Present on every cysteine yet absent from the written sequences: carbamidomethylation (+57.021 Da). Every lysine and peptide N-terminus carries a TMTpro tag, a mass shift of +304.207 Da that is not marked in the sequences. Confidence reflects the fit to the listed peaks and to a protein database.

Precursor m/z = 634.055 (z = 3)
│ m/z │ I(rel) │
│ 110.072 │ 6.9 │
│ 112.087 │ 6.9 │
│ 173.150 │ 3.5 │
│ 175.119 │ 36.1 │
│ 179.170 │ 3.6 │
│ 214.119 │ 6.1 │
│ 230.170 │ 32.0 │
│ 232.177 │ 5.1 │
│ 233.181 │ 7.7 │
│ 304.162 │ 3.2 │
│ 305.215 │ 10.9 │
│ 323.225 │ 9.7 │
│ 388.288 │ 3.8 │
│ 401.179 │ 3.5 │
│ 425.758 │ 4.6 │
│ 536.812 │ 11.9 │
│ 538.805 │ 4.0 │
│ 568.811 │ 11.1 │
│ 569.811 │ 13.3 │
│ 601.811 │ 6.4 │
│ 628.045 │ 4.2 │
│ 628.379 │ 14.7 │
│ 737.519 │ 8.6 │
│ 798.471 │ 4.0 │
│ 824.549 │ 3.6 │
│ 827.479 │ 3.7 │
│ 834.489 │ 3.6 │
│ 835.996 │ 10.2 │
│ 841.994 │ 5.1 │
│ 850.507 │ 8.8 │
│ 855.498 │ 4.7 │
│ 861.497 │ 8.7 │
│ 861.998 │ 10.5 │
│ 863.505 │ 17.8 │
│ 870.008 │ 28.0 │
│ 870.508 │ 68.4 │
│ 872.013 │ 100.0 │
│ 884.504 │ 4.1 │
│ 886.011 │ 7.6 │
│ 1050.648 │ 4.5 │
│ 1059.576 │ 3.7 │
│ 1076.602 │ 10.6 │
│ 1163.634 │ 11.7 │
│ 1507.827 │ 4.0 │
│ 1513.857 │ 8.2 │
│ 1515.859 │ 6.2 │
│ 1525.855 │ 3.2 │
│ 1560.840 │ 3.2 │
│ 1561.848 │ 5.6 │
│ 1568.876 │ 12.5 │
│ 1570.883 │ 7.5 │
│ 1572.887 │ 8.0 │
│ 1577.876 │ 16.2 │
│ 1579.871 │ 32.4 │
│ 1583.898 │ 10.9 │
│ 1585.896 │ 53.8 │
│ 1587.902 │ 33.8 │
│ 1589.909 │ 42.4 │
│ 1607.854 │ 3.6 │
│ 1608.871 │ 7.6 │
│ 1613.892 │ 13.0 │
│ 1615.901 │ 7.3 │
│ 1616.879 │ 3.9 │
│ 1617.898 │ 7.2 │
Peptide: KSPEKNER [99%]
Molecular formula: C64[13C]21H145N17[15N]6O24
Share of listed intensity explained: 17%
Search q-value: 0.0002
Protein's organism: Homo sapiens
Precursor neutral mass: 1899.143 Da
Labelled peaks:
  175.119 y1
  304.162 y2
  850.507 y4
  425.758 y4 2+
  1076.602 y6
  538.805 y6 2+
  1163.634 y7
  737.519 b1
  824.549 b2
  1050.648 b4
  401.179 y3-NH3
  1059.576 y6-NH3
  628.045 parent-H2O 3+
  628.379 parent-NH3 3+
  112.087 R-NH3 immonium
  305.215 intact tag

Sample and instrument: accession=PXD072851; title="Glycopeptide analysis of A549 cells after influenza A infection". Host proteins cross-linked to influenza A haemagglutinin were knocked down by siRNA in A549 cells, and the effect on the host proteome and on haemagglutinin glycosylation after infection was measured. Full proteome and glycopeptide-enriched samples were TMT-labelled, pooled and pre-fractionated before LC-MS/MS; these runs are full-proteome fractions of one TMT set. Sample conditions: organism: Homo sapiens; influenza A virus; strain: A549; material: cells; fraction: F13. The protein sample was treated with trypsin for digestion. Peptides were fragmented with HCD.